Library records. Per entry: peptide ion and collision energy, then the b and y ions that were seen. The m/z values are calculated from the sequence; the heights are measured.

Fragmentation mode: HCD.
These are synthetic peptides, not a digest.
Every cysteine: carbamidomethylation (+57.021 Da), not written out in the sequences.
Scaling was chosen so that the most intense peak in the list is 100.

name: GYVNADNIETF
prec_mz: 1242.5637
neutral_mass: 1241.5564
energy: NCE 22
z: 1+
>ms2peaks
221.092  1 [b2]
267.134  1 [y2]
320.160  3 [b3]
396.177  3 [y3]
434.203  2 [b4]
505.241  9 [b5]
509.261  2 [y4]
620.267  11 [b6]
623.304  6 [y5]
734.310  16 [b7]
738.330  7 [y6]
809.368  7 [y7]
847.394  100 [b8]
923.411  13 [y8]
976.437  49 [b9]
1022.479  7 [y9]
1077.485  41 [b10]
$$$$

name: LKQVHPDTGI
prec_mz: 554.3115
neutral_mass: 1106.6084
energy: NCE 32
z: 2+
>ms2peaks
132.102  18 [y1]
189.123  16 [y2]
242.186  23 [b2]
290.171  15 [y3]
370.245  12 [b3]
409.730  7 [b7^2+]
469.313  10 [b4]
488.764  14 [b9^2+]
497.769  19 [y9^2+]
502.251  100 [y5]
606.372  66 [b5]
639.310  33 [y6]
738.378  15 [y7]
818.452  10 [b7]
866.437  48 [y8]
976.521  14 [b9]
994.532  19 [y9]
$$$$

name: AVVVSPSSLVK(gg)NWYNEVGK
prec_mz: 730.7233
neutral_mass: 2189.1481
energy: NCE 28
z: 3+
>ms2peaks
147.113  5 [y1]
171.113  50 [b2]
204.134  19 [y2]
270.181  41 [b3]
303.203  6 [y3]
369.250  10 [b4]
456.282  7 [b5]
546.288  10 [y5]
626.309  5 [y9^2+]
709.352  16 [y6]
775.902  8 [y12^2+]
819.418  5 [y13^2+]
867.944  83 [y14^2+]
895.431  9 [y7]
911.460  100 [y15^2+]
960.994  55 [y16^2+]
1009.474  17 [y8]
1010.529  57 [y17^2+]
1251.612  16 [y9]
1350.680  9 [y10]
$$$$

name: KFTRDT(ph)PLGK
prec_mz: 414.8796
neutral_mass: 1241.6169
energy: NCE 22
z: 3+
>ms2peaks
147.113  7 [y1]
204.134  13 [y2]
207.639  1 [y4^2+]
276.171  2 [b2]
317.218  3 [y3]
324.677  10 [b5^2+]
377.218  9 [b3]
414.271  59 [y4]
463.710  1 [b7^2+]
484.234  23 [y8^2+]
520.252  6 [b8^2+]
548.763  12 [b9^2+]
557.768  100 [y9^2+]
595.285  2 [y5]
$$$$

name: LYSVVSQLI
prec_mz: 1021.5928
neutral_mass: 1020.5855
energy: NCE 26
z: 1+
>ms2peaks
132.102  4 [y1]
245.186  11 [y2]
277.155  10 [b2]
364.187  25 [b3]
373.245  10 [y3]
460.277  20 [y4]
463.255  49 [b4]
559.345  27 [y5]
562.324  53 [b5]
649.356  19 [b6]
658.413  7 [y6]
745.445  12 [y7]
777.414  70 [b7]
890.498  100 [b8]
$$$$

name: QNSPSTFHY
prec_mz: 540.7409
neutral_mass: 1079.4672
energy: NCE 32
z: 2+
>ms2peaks
182.081  26 [y1]
243.109  25 [b2]
284.132  5 [y4^2+]
319.140  100 [y2]
330.141  11 [b3]
376.174  66 [y6^2+]
419.690  9 [y7^2+]
427.194  7 [b4]
450.204  11 [b8^2+]
466.208  25 [y3]
567.256  26 [y4]
654.288  72 [y5]
751.341  92 [y6]
838.373  49 [y7]
952.416  13 [y8]
$$$$

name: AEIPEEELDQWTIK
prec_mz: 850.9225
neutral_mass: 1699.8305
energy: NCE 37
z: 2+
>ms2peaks
147.113  21 [y1]
201.087  100 [b2]
260.197  16 [y2]
314.171  2 [b3]
361.245  24 [y3]
547.324  23 [y4]
675.382  21 [y5]
694.341  9 [y11^2+]
790.409  19 [y6]
903.493  18 [y7]
1032.536  16 [y8]
1161.579  28 [y9]
1290.621  19 [y10]
1387.674  20 [y11]
$$$$

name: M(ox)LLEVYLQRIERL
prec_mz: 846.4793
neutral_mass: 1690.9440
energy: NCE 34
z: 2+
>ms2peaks
261.127  2 [b2]
288.203  3 [y2]
374.211  2 [b3]
595.356  5 [y9^2+]
716.420  2 [y11^2+]
772.962  3 [y12^2+]
780.932  1 [b12^2+]
814.489  100 [y6]
$$$$

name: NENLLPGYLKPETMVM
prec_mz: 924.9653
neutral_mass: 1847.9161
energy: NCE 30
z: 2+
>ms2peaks
150.058  8 [y1]
244.093  56 [b2]
249.127  5 [y2]
358.136  66 [b3]
471.220  91 [b4]
584.304  20 [b5]
707.310  20 [y6]
835.405  12 [y7]
901.441  2 [b8]
948.489  5 [y8]
1111.553  4 [y9]
1168.574  5 [y10]
1265.627  100 [y11]
1378.711  12 [y12]
$$$$

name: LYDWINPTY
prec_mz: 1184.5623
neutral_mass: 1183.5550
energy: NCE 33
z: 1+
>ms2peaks
182.081  4 [y1]
277.155  16 [b2]
283.129  24 [y2]
380.182  58 [y3]
392.182  100 [b3]
494.225  37 [y4]
578.261  50 [b4]
691.345  15 [b5]
805.388  12 [b6]
$$$$